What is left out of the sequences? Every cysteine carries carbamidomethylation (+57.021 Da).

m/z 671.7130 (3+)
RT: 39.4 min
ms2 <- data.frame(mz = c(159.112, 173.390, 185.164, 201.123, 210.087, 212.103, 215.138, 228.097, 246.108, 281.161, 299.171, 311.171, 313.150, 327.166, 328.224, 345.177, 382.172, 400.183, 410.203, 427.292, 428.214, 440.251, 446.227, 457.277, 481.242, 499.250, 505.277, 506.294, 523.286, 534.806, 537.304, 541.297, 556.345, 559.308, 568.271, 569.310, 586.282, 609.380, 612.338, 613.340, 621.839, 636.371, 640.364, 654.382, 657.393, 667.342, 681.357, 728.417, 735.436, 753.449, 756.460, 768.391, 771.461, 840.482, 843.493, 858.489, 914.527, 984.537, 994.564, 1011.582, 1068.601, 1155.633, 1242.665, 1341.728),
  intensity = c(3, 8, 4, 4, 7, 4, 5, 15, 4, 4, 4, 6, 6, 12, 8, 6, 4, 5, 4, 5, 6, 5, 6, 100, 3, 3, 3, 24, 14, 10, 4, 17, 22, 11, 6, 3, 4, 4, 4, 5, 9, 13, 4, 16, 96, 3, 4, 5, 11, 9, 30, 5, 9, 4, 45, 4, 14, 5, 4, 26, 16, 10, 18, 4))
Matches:
1. GSTVTLLVSSGPASVTVPNVK | 0.99
Elemental formula: C88H153N23O30
Theoretical neutral mass: 2012.1154 Da
Error: +0.9 ppm
Explained intensity: 81%
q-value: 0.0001
Measured neutral mass: 2012.117 Da
Ions assigned: 457.277 -> y4, 556.345 -> y5, 657.393 -> y6, 756.460 -> y7, 843.493 -> y8, 914.527 -> y9, 1011.582 -> y10, 506.294 -> y10(2+), 1068.601 -> y11, 534.806 -> y11(2+), 1155.633 -> y12, 1242.665 -> y13, 621.839 -> y13(2+), 1341.728 -> y14, 246.108 -> b3, 345.177 -> b4, 446.227 -> b5, 559.308 -> b6, 771.461 -> b8, 858.489 -> b9, 440.251 -> y4-NH3, 640.364 -> y6-NH3, 994.564 -> y10-NH3, 228.097 -> b3-H2O, 327.166 -> b4-H2O, 428.214 -> b5-H2O, 541.297 -> b6-H2O, 654.382 -> b7-H2O, 753.449 -> b8-H2O, 840.482 -> b9-H2O, 984.537 -> b11-H2O, 201.123 -> internal TV, 212.103 -> internal PN, 215.138 -> internal TL, 311.171 -> internal VPN, 313.150 -> internal SGPA, 328.224 -> internal TLL, 427.292 -> internal VTLL

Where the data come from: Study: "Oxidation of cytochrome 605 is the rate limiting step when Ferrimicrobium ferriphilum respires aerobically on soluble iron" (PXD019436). Biological source: Ferrimicrobium acidiphilum DSM 19497. Experimental condition: run type: fraction series; strain: DSM 19497; material: cells; fraction: basic reverse phase fraction 02. The peptides come from proteins digested with trypsin. Spectra were recorded on Orbitrap Fusion using HCD fragmentation.